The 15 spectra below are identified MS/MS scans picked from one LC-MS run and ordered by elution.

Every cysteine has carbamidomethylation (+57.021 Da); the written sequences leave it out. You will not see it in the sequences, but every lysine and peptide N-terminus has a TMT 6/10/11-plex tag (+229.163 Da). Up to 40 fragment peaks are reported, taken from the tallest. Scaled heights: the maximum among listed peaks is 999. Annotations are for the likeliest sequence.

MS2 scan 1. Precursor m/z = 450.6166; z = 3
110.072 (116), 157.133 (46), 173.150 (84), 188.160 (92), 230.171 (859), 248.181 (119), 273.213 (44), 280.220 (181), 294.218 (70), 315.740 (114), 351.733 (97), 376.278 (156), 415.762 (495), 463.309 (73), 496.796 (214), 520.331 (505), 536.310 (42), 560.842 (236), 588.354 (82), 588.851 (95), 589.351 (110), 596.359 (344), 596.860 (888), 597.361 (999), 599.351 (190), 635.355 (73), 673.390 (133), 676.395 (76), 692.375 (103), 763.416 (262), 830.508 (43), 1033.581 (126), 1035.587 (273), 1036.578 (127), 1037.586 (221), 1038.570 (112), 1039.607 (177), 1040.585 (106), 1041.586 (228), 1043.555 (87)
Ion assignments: 376.278 [y1 +K], 463.309 [y2 +S], 520.331 [y3 +G], 635.355 [y4 +D], 692.375 [y5 +G], 763.416 [y6 +A], 294.218 [b1(2+) +K], 830.508 [b4 +AGD], 415.762 [b4(2+)], 230.171 [cleaved tag]
Leading candidate: KAGDGSK [99%]

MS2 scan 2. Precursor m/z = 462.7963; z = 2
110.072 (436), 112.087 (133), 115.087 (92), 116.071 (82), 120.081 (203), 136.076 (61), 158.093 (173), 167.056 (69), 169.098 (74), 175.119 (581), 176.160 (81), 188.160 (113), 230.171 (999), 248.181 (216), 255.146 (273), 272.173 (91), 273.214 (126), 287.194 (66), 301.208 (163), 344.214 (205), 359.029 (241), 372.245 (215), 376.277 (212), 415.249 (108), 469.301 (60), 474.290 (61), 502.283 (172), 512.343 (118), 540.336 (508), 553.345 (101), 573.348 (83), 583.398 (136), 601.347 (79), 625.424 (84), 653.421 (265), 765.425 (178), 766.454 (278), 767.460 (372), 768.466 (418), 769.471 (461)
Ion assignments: 175.119 [y1 +R], 272.173 [y2 +P], 553.345 [y5 +PAL], 301.208 [b1 +A], 372.245 [b2 +A], 469.301 [b3 +P], 540.336 [b4 +A], 653.421 [b5 +L], 158.093 [y1-17], 255.146 [y2-17], 273.214 [a1], 512.343 [a4], 625.424 [a5], 112.087 [Imm-R-17], 230.171 [cleaved tag]
Leading candidate: AAPALPR [98%]

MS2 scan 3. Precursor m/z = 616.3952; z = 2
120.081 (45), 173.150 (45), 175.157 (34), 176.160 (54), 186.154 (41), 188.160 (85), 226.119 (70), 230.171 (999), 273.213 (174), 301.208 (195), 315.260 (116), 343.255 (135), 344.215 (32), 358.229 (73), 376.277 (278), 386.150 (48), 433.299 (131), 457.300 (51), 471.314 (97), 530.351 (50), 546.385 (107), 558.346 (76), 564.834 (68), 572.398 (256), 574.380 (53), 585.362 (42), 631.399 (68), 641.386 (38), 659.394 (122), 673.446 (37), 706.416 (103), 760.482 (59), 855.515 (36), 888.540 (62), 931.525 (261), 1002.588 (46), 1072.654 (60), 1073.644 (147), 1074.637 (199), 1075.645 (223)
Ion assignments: 376.277 [y1 +K], 546.385 [y3 +GL], 358.229 [b2 +GA], 457.300 [b3 +V], 585.362 [b4 +Q], 230.171 [cleaved tag]
Leading candidate: GAVQTGLK [85%]
Probably co-isolated: IQSTPVK, 2+, precursor 615.89. Ions: 471.314 [b2], 558.346 [b3], 572.398 [y3], 659.394 [b4], 673.446 [y4], 760.482 [y5], 855.515 [b6], 888.540 [y6]

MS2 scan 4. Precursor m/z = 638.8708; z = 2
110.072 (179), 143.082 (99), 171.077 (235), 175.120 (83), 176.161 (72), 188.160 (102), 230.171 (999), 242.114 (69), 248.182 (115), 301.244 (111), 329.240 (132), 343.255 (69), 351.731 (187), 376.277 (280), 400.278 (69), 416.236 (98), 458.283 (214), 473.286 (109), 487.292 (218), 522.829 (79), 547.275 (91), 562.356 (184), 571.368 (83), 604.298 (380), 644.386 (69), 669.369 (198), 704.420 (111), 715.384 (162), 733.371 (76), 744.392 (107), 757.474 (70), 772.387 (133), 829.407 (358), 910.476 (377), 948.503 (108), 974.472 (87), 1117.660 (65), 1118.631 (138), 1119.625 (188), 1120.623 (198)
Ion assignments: 376.277 [y1 +K], 562.356 [y2 +W], 948.503 [y6], 329.240 [b1 +V], 400.278 [b2 +A], 715.384 [b5 +AED], 301.244 [a1], 230.171 [cleaved tag]
Leading candidate: VAAEDWK [95%]

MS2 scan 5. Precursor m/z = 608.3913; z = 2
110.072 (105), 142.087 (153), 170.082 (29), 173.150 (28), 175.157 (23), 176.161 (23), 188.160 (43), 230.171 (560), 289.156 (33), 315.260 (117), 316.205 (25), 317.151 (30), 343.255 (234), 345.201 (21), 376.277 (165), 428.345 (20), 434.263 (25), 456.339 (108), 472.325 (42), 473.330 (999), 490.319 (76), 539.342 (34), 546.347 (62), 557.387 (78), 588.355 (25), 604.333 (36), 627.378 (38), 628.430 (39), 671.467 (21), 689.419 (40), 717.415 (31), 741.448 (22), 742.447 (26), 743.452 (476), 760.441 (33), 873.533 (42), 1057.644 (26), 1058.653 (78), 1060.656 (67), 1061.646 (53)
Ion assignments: 376.277 [y1 +K], 473.330 [y2 +P], 588.355 [y3 +D], 760.441 [y5 +TA], 873.533 [y6 +L], 343.255 [b1 +L], 456.339 [b2 +L], 557.387 [b3 +T], 628.430 [b4 +A], 743.452 [b5 +D], 315.260 [a1], 428.345 [a2], 230.171 [cleaved tag]
Leading candidate: LLTADPK [95%]

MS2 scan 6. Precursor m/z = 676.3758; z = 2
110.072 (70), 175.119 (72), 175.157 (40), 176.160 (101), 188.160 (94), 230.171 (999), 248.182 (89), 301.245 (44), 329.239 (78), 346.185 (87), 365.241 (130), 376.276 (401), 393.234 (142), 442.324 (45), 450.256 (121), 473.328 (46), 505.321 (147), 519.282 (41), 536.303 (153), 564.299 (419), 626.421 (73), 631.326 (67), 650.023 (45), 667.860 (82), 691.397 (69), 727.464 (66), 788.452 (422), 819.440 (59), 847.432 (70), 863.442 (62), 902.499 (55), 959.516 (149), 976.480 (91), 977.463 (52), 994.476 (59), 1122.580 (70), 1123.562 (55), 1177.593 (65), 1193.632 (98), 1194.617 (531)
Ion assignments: 376.276 [y1 +K], 505.321 [y2 +E], 691.397 [y3 +W], 788.452 [y4 +P], 902.499 [y5 +N], 959.516 [y6 +G], 393.234 [b1 +Y], 450.256 [b2 +G], 564.299 [b3 +N], 847.432 [b5 +PW], 976.480 [b6 +E], 365.241 [a1], 536.303 [a3], 819.440 [a5], 667.860 [p-17(2+)], 230.171 [cleaved tag]
Leading candidate: YGNPWEK [99%]

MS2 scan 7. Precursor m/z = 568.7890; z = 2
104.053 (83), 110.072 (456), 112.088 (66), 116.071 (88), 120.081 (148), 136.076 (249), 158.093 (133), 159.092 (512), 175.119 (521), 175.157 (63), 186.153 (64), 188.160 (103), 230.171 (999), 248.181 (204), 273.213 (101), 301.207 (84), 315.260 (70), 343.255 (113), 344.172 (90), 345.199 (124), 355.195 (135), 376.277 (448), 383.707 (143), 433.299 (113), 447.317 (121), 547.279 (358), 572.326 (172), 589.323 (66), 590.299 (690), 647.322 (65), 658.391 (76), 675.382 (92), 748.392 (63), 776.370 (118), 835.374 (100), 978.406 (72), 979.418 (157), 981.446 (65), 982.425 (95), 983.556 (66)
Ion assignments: 175.119 [y1 +R], 547.279 [y3 +WW], 301.207 [b1 +A], 590.299 [b4 +SSD], 158.093 [y1-17], 344.172 [y2-17], 273.213 [a1], 112.088 [Imm-R-17], 159.092 [Imm-W], 230.171 [cleaved tag]
Leading candidate: ASSDWWR [90%]

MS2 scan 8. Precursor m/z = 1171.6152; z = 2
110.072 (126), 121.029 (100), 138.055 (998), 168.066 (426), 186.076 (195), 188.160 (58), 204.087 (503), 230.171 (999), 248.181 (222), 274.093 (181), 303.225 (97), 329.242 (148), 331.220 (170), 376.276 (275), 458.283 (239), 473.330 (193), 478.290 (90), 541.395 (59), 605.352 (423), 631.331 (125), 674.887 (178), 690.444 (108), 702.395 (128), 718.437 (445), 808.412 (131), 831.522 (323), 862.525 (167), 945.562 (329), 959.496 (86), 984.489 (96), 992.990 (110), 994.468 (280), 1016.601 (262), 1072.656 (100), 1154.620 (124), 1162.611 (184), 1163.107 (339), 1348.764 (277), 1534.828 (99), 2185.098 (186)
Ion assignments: 376.276 [y1 +K], 862.525 [y5], 1348.764 [y9], 674.887 [y9(2+)], 1534.828 [y11 +AD], 331.220 [b1 +T], 478.290 [b2 +F], 808.412 [b6], 994.468 [b8 +AD], 303.225 [a1], 1162.611 [p-18(2+)], 1163.107 [p-17(2+)], 230.171 [cleaved tag]
Leading candidate: TFGSGEADCGLRPLFEK [90%]

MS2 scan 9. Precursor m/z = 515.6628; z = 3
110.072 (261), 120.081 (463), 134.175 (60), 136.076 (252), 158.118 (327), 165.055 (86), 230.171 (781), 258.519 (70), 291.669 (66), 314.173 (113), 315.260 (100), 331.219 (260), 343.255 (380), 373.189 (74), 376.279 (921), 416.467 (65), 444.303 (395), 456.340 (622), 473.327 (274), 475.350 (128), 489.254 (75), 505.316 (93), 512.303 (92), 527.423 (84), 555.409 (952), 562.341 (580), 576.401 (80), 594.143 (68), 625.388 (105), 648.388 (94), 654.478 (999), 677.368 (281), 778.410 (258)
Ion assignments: 376.279 [y1 +K], 505.316 [y2 +E], 562.341 [y3 +G], 677.368 [y4 +D], 778.410 [y5 +T], 343.255 [b1 +I], 456.340 [b2 +L], 555.409 [b3 +V], 654.478 [b4 +V], 315.260 [a1], 230.171 [cleaved tag]
Leading candidate: ILVVITDGEK [99%]

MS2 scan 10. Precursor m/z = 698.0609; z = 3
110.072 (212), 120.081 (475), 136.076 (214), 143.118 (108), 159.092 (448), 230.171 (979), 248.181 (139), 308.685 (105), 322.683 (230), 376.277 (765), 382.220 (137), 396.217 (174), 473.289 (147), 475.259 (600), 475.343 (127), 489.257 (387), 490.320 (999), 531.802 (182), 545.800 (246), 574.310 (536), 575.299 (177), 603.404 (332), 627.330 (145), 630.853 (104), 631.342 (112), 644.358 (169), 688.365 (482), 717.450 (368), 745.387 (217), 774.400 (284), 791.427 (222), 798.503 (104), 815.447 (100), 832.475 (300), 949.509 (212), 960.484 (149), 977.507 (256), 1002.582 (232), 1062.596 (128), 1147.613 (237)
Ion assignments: 376.277 [y1 +K], 490.320 [y2 +N], 603.404 [y3 +L], 717.450 [y4 +N], 832.475 [y5 +D], 1002.582 [y7 +GL], 644.358 [b3 +REE], 322.683 [b3(2+)], 791.427 [b4 +F], 396.217 [b4(2+)], 977.507 [b5 +W], 489.257 [b5(2+)], 545.800 [b6(2+) +L], 1147.613 [b7 +G], 574.310 [b7(2+)], 630.853 [b8(2+) +L], 688.365 [b9(2+) +D], 745.387 [b10(2+) +N], 815.447 [y5-17], 627.330 [b3-17], 774.400 [b4-17], 960.484 [b5-17], 949.509 [a5], 120.081 [Imm-F], 159.092 [Imm-W], 230.171 [cleaved tag]
Leading candidate: REEFWLGLDNLNK [99%]

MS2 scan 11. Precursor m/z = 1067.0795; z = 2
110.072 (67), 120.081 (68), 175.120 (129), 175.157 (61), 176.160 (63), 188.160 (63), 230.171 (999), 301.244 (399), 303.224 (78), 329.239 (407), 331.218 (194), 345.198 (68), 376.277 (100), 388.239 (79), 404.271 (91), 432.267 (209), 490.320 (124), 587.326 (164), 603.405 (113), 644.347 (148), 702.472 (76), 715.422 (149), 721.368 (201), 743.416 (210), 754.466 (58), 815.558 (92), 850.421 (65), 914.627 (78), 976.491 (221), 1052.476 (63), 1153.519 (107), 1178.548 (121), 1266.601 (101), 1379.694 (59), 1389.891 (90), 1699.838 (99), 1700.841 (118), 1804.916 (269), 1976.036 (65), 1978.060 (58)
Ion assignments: 175.120 [y1 +R], 721.368 [y6], 1052.476 [y9 +SED], 1153.519 [y10 +T], 1266.601 [y11 +L], 1379.694 [y12 +L], 1804.916 [y16], 329.239 [b1 +V], 754.466 [b5], 301.244 [a1], 230.171 [cleaved tag]
Leading candidate: VPLSQLLTSEDMTVSQR [90%]

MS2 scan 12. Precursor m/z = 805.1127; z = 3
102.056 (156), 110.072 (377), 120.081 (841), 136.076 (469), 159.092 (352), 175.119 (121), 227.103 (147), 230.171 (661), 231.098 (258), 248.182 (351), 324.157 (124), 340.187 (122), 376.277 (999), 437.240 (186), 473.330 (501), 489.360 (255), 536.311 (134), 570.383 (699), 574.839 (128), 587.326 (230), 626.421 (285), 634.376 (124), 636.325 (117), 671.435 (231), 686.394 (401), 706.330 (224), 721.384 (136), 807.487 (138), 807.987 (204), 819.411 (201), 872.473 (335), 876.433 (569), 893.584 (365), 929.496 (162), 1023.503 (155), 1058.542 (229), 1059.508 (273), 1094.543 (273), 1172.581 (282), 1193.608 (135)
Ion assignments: 376.277 [y1 +K], 473.330 [y2 +P], 570.383 [y3 +P], 671.435 [y4 +T], 587.326 [b3 +IED], 686.394 [b4 +V], 872.473 [b5 +W], 929.496 [b6 +G], 1058.542 [b7 +E], 1172.581 [b8 +N], 102.056 [Imm-E], 159.092 [Imm-W], 230.171 [cleaved tag]
Leading candidate: IEDVWGENVALTWTPPK [99%]

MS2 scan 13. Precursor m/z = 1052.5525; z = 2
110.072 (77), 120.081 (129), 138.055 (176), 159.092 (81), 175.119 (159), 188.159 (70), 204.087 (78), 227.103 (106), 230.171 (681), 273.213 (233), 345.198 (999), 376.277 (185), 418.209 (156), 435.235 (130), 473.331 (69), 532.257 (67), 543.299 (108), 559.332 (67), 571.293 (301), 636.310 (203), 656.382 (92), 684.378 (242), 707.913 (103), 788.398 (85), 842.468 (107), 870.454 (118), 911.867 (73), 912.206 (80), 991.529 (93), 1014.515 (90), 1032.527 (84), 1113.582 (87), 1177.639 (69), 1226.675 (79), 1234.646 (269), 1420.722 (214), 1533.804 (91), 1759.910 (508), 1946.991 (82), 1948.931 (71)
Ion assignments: 175.119 [y1 +R], 435.235 [y3 +PY], 636.310 [y5 +SN], 991.529 [y8 +LLE], 1177.639 [y10 +SV], 1234.646 [y11 +G], 1420.722 [y12 +W], 1533.804 [y13 +L], 1759.910 [y15 +PE], 345.198 [b1 +D], 571.293 [b3 +PE], 684.378 [b4 +L], 870.454 [b5 +W], 1014.515 [b7 +GS], 1113.582 [b8 +V], 1226.675 [b9 +L], 418.209 [y3-17], 532.257 [y4-17], 543.299 [a3], 656.382 [a4], 842.468 [a5], 227.103 [int. PE], 159.092 [Imm-W], 230.171 [cleaved tag]
Leading candidate: DPELWGSVLLESNPYR [99%]

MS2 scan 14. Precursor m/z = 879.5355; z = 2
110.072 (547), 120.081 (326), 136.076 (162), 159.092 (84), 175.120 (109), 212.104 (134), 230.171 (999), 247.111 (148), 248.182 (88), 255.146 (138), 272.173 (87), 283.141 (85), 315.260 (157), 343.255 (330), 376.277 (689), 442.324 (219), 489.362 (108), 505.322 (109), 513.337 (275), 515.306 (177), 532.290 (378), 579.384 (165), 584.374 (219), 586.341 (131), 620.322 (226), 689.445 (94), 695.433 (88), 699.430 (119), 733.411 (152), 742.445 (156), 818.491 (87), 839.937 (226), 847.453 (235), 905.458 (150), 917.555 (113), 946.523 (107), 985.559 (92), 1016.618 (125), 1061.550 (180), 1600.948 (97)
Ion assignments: 376.277 [y1 +K], 505.322 [y2 +E], 689.445 [y4 +AL], 818.491 [y5 +E], 917.555 [y6 +V], 1016.618 [y7 +V], 343.255 [b1 +I], 442.324 [b2 +V], 579.384 [b3 +H], 742.445 [b4 +Y], 315.260 [a1], 110.072 [Imm-H], 136.076 [Imm-Y], 230.171 [cleaved tag]
Leading candidate: IVHYVVEALEK [99%]

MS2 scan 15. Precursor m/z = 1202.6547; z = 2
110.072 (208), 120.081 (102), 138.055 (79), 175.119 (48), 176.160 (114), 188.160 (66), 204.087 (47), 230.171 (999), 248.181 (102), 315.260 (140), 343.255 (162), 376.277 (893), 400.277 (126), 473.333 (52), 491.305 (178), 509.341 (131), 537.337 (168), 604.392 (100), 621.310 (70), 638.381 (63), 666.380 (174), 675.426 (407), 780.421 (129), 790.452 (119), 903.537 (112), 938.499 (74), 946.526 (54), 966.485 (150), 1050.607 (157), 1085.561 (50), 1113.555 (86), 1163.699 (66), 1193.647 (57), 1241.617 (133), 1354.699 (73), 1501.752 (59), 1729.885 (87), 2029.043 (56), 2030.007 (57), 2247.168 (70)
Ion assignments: 376.277 [y1 +K], 491.305 [y2 +D], 604.392 [y3 +L], 675.426 [y4 +A], 790.452 [y5 +D], 903.537 [y6 +L], 1050.607 [y7 +F], 1163.699 [y8 +I], 343.255 [b1 +I], 400.277 [b2 +G], 537.337 [b3 +H], 666.380 [b4 +E], 780.421 [b5 +N], 966.485 [b7 +GE], 1113.555 [b8 +F], 1241.617 [b9 +Q], 621.310 [b9(2+)], 1354.699 [b10 +I], 1729.885 [b13 +FLD], 2029.043 [b16 +ALD], 315.260 [a1], 509.341 [a3], 638.381 [a4], 1085.561 [a8], 1193.647 [p-18(2+)], 110.072 [Imm-H], 120.081 [Imm-F], 230.171 [cleaved tag]
Leading candidate: IGHENGEFQIFLDALDK [99%]

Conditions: In terms of species, the sample is from Homo sapiens. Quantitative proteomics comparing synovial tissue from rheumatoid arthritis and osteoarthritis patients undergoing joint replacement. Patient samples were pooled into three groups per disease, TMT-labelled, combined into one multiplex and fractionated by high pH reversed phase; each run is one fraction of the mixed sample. Sample details: run type: fraction series; material: synovial tissue; mixed groups: rheumatoid arthritis pools and osteoarthritis pools; extract: high pH reversed-phase peptide fraction. Protease for the digest: trypsin. Acquisition details: instrument Q Exactive, fragmentation HCD.